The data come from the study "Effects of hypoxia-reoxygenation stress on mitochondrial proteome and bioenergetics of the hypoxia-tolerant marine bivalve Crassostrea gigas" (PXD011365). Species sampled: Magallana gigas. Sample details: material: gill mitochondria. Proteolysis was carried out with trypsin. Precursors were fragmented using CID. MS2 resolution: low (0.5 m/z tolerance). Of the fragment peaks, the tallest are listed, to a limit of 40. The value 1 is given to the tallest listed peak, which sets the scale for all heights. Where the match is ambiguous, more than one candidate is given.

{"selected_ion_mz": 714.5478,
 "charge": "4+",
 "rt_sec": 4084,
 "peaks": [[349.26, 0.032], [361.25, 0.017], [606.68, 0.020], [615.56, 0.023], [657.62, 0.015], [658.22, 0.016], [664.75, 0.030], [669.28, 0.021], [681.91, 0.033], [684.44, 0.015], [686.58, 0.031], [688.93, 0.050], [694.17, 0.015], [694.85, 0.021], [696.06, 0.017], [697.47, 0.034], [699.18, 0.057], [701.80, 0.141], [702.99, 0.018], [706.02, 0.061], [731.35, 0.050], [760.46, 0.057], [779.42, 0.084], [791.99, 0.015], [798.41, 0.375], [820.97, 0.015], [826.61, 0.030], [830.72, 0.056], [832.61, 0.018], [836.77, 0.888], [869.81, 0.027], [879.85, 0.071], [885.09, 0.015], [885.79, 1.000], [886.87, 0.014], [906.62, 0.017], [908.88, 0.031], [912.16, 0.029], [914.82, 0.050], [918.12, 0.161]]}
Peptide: NSFDGGSWMDEERDQPHFPFDEGR (prob. 0.90)
Modifications: none; Molecular formula: C123H167N35O43S; Theoretical neutral mass: 2854.1678 Da; Mass error: -2.0 ppm; Intensity explained: 65%; Bond coverage: 4 of 23; Observed mass: 2854.162 Da; Residues the ladder does not order: N1-S2, G6-R24
Fragment assignments: 885.79 y22+++, 836.77 y21+++, 798.41 y20+++, 779.42 y19+++, 349.26 b3